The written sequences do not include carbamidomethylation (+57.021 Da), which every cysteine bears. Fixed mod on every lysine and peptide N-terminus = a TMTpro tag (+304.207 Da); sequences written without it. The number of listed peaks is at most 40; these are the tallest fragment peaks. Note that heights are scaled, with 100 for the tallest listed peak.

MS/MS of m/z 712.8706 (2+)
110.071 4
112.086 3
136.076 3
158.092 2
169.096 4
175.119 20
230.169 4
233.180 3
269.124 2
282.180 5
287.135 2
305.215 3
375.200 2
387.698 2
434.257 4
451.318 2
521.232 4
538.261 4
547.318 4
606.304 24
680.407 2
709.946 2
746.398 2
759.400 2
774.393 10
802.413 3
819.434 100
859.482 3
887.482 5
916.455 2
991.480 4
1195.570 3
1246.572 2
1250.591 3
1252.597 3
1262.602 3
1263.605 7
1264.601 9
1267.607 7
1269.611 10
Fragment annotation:
- y1 +R, 175.119
- y3 +AE, 375.200
- y4 +Y, 538.261
- y7 +PAI, 819.434
- y9 +GD, 991.480
- b1 +E, 434.257
- b3 +GD, 606.304
- b5 +PA, 774.393
- b6 +I, 887.482
- y1-NH3, 158.092
- y2-NH3, 287.135
- y4-NH3, 521.232
- y7-NH3, 802.413
- y8-H2O, 916.455
- a5, 746.398
- a6, 859.482
- int(PA), 169.096
- int(PAI), 282.180
- imm R-NH3, 112.086
- imm Y, 136.076
- intact tag, 305.215
Hits:
  EGDPAIYAER (secure)
Error: -0.1 ppm; Species: Homo sapiens; Observed mass: 1423.727 Da

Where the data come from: Species: Homo sapiens. Sample details: run type: fraction series; material: spinal cord tissue; extract: high-pH reversed-phase peptide fraction; fraction: 28. Proteolytic enzyme: trypsin. Instrument used: Orbitrap Astral. Fragmentation used: HCD.